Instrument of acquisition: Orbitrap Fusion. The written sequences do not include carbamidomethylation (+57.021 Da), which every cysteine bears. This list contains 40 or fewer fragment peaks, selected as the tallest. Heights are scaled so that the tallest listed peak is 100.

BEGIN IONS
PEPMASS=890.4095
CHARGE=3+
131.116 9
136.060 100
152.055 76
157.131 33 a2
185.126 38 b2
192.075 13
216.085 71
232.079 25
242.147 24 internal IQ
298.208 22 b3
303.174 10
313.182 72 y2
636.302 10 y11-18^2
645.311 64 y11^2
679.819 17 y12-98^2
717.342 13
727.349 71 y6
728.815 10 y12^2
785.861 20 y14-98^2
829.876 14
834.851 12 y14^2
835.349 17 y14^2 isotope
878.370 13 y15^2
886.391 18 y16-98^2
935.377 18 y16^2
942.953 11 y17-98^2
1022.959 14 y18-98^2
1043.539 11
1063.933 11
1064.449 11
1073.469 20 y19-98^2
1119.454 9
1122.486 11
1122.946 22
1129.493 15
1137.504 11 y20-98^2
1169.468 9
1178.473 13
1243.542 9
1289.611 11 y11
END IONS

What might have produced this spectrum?
ALIQTCLNSPDS(ph)PPR(+10)SDPTTDQR(+10) 98%

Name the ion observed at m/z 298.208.
Assignment for m/z 298.208: b3, i.e. the first 3 residues (ALI), charge 1+.

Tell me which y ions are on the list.
y2, y6, y11, y12, y14, y15 and y16.

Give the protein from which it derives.
Serum response factor (SRF, P11831), residues 213 to 235.